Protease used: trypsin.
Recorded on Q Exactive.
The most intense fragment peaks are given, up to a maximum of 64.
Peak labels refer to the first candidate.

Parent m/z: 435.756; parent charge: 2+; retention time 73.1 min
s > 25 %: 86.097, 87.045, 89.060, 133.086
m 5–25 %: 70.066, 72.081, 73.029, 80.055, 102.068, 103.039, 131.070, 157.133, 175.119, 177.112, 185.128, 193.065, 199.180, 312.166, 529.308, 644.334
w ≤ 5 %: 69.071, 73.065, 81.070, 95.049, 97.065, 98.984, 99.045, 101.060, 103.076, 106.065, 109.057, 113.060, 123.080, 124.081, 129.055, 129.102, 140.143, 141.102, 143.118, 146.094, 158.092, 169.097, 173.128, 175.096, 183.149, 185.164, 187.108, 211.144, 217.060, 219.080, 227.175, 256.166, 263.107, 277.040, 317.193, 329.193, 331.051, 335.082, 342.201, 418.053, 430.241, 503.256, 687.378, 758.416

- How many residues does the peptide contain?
  Residue count: 8.

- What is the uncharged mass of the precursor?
  869.497 Da. Working: subtract the proton mass 1.00728 from the m/z, then multiply by 2.

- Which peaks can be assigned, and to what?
  immonium L/I at 86.097, a2 at 199.180, immonium P at 70.066, y6 at 644.334, immonium V at 72.081, y1 at 175.119, y3-NH3 at 312.166, y5 at 529.308, y3 at 329.193, b2 at 227.175, y4 at 430.241, b3 at 342.201, y1-NH3 at 158.092

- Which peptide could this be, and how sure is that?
  1. IIDVTPGR - near certain, 98%